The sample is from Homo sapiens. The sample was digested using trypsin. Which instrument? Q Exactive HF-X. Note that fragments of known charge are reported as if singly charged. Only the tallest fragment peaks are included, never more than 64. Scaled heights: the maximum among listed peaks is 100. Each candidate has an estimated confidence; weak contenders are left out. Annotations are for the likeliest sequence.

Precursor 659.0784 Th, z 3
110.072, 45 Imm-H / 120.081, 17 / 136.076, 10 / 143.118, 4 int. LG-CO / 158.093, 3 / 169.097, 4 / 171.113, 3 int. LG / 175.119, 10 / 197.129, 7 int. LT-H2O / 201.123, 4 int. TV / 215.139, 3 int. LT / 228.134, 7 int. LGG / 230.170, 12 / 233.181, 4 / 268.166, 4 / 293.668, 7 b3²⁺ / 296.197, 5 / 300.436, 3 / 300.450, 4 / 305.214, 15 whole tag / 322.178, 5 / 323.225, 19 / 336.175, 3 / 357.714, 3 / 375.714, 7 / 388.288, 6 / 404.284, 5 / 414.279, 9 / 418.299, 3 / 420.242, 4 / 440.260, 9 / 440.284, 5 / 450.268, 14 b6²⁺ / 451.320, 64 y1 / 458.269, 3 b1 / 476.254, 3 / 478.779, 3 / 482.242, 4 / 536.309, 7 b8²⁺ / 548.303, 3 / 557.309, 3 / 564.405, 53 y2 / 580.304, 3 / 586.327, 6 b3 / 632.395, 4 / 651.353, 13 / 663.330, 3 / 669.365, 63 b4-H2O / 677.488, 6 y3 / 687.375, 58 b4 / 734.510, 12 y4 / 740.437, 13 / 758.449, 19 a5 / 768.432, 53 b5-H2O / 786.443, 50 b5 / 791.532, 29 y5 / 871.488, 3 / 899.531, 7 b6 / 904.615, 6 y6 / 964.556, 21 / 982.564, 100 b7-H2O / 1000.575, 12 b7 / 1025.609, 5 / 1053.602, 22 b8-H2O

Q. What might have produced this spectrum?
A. (+304.21)-H(+15.99)GATVLTALGGILK(+304.21)
P(correct): 90%